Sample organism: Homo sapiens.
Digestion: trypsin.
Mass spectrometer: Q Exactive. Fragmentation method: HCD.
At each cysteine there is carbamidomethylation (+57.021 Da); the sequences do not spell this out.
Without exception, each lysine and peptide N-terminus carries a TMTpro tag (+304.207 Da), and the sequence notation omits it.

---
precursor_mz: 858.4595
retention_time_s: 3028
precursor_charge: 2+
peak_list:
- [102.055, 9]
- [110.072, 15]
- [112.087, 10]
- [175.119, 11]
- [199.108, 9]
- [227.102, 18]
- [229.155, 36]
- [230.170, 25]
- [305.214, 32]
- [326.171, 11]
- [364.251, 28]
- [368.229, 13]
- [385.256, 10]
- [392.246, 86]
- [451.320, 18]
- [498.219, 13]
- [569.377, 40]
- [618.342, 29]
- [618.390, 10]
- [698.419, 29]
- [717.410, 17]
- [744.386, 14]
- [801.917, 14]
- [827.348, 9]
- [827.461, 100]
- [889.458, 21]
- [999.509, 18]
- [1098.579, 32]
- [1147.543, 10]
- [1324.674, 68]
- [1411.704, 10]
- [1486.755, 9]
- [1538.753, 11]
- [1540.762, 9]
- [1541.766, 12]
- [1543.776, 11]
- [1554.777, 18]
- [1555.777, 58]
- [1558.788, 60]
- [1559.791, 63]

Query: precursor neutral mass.
Subtract 1.00728 from the m/z and multiply the result by 2: 1714.904 Da.

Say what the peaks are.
{"y7": 827.46, "b1": 392.25, "y12": 1324.67, "y5": 569.38, "y2": 229.16, "whole tag": 305.21, "y10": 1098.58, "y6": 698.42, "b3": 618.34, "a1": 364.25, "b6": 889.46, "int PE": 227.10, "y9": 999.51, "b4": 717.41, "b11^2": 744.39, "int PEVGD": 498.22, "y3-NH3": 368.23, "int PEV": 326.17, "y3": 385.26, "b8": 1147.54, "Imm-R-NH3": 112.09, "Imm-E": 102.06, "int PE-CO": 199.11}

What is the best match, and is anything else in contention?
SPEVGDEEALRPL
Chance of being right: 0.99

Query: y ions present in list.
y2, y3, y5, y6, y7, y9, y10 and y12.

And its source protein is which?
Nestin (NES, P48681), residues 680 to 692.

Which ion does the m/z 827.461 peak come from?
At m/z 827.461: y7, corresponding to the last 7 residues (EEALRPL), charge 1+.